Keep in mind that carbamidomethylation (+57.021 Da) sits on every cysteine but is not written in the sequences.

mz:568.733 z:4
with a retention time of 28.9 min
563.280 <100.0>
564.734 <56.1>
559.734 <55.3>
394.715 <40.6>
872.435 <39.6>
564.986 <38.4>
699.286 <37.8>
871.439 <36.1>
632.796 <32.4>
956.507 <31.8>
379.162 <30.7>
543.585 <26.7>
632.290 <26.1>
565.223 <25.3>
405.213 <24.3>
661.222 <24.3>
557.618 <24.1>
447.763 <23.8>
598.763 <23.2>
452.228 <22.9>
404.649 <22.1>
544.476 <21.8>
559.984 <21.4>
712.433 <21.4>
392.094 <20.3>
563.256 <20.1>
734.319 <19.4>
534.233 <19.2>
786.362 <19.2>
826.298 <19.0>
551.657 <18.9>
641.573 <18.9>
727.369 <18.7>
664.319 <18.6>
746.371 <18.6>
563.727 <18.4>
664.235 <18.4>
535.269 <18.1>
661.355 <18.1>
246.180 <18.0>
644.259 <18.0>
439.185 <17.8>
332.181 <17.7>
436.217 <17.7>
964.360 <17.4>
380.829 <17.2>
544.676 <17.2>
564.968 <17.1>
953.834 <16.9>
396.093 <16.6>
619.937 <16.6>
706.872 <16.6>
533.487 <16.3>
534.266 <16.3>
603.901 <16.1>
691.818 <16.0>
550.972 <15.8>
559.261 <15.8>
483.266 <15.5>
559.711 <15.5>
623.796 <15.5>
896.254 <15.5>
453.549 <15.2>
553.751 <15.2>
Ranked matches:
#1 ECCHGDLLECADDRADLAK + an aluminium ion in place of three protons (+23.958 Da) (site open) - speculative
Peak labels: 394.72: y7^2+, 632.80: y11^2+ 13C, 543.59: y14^3+, 632.29: y11^2+, 452.23: y8^2+, 392.09: b6^2+, 559.26: y10-NH3^2+, 896.25: b7

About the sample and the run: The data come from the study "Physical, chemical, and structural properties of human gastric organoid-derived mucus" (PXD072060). Organisms in this study: Homo sapiens and Sus scrofa domesticus. Experimental condition: material: bioengineered gastric mucus (organoid air-liquid interface monolayer); strain: gastric organoid. Digestion protease: trypsin. Run on Bruker Daltonics timsTOF series.